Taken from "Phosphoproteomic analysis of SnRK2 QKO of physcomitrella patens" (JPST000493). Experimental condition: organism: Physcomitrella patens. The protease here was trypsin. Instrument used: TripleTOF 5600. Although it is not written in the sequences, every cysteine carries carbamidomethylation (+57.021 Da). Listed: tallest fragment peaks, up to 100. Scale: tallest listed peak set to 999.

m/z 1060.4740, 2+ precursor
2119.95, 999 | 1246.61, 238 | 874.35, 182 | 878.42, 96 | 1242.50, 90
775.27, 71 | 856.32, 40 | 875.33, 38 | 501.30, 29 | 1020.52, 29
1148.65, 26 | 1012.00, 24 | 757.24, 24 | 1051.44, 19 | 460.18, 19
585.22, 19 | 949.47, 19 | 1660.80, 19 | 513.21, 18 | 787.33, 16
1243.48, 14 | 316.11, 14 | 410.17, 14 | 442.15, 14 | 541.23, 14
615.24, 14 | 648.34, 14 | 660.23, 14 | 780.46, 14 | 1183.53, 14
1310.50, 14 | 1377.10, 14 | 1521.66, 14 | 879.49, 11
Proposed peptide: SGDEAAEDVPEAAPVT(ph)PVTGK - fairly high
Formula: C86H139N22O38P | Share of listed intensity explained: 86% | Bonds covered: 7 of 20
Ion assignments:
m/z 316.11: int(DEA)
m/z 460.18: b5+
m/z 501.30: y5+
m/z 775.27: b8+
m/z 780.46: y8-H3PO4+
m/z 856.32: b9-H2O+
m/z 874.35: b9+
m/z 878.42: y8+
m/z 949.47: y9+
m/z 1020.52: y10+
m/z 1148.65: y12-H3PO4+
m/z 1242.50: b13+
m/z 1246.61: y12+
m/z 1521.66: b16-H3PO4+
m/z 1660.80: y16+
m/z 2119.95: p+